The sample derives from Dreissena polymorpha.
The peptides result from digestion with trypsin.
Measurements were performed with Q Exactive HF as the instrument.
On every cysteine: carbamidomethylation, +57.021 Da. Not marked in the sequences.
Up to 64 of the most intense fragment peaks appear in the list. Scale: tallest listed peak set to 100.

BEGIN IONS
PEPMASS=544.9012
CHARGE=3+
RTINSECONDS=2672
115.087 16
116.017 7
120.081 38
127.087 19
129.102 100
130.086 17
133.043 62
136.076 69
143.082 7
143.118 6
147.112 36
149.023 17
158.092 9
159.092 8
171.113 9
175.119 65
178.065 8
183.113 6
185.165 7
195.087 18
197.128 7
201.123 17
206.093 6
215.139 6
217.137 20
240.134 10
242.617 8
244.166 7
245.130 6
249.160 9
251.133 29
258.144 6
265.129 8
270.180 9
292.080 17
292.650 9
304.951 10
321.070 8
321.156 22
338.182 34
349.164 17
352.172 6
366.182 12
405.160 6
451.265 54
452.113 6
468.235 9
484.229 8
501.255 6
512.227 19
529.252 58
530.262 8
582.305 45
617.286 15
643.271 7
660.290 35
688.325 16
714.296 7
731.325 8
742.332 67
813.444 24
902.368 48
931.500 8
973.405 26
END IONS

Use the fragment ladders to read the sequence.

With m/z 544.9012 and charge 3+, the precursor has a neutral mass of 1631.682 Da.

From a start of water plus a proton (19.018), the y ions read from the C-terminal end:
y1 175.119: +156.101 = R
y2 338.182: +163.063 = Y
y3 451.265: +113.083 = L/I
y4 582.305: +131.040 = M
y5 742.332: +160.027 = C(+57.02)
y6 902.368: +160.036 = C(+57.02)
y7 973.405: +71.037 = A
Last y -> MH+ (whole peptide): 659.28 = a gap of unknown composition

The b series goes from the N-terminus, and its starting value is a proton (1.007):
b2 195.087: +194.080 = a gap (could be G + H, in either order)
b3 366.182: +171.095 = K(+43.01)
b4 529.252: +163.070 = Y
b5 660.290: +131.038 = M
b6 731.325: +71.035 = A

Partial sequence: (194.080 Da)K[+43.0058]YMACCMLYR. I and L are not distinguished.

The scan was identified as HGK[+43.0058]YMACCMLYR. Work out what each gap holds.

- HG: calculated 194.080, observed 194.080
The peptide's calculated mass is 1631.683 Da.

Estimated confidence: 0.90
Assigned peaks: imm C(cam) (133.043); imm Y (136.076); y1-NH3 (158.092); y1 (175.119); b2 (195.087); int(ML-CO) (217.137); int(ML) (245.130); b4 2+ (265.129); int(CM) (292.080); int(CC) (321.070); y2-NH3 (321.156); y2 (338.182); b3-NH3 (349.164); b3 (366.182); int(CML) (405.160); y3 (451.265); a4 (501.255); b4-NH3 (512.227); b4 (529.252); y4 (582.305); b5-NH3 (643.271); b5 (660.290); b6-NH3 (714.296); b6 (731.325); y5 (742.332); y6 (902.368); y7 (973.405)